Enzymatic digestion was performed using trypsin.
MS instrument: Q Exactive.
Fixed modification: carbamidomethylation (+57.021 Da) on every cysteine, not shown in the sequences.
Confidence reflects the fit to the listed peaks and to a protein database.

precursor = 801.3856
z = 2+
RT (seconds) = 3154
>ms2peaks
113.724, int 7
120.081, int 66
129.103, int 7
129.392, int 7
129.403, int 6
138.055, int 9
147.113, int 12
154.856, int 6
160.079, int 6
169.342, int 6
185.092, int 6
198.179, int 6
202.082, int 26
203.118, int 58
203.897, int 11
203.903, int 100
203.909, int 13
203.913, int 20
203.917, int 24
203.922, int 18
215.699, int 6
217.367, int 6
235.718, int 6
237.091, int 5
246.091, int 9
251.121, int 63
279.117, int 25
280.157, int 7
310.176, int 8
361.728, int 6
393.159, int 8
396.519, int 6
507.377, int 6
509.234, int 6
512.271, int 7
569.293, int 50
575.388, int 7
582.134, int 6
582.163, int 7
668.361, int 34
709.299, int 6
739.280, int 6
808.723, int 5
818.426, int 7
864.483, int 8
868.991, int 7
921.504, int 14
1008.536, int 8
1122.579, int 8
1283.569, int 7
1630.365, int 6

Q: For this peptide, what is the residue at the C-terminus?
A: Lysine (K).

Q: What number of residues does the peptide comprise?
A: 15 residues.

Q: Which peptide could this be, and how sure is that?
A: FMNSNSGPVVGTTYK
Probability correct: 99%

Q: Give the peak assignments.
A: [(147.113, "y1"), (310.176, "y2"), (512.271, "y4"), (569.293, "y5"), (668.361, "y6"), (864.483, "y8"), (921.504, "y9"), (1008.536, "y10"), (1122.579, "y11"), (279.117, "b2"), (393.159, "b3"), (129.103, "y1-H2O"), (251.121, "a2"), (202.082, "NS internal"), (246.091, "MN internal"), (120.081, "imm F")]

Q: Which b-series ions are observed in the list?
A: b2 and b3.

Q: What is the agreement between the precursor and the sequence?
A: Calc. m/z 801.3850, error +0.7 ppm.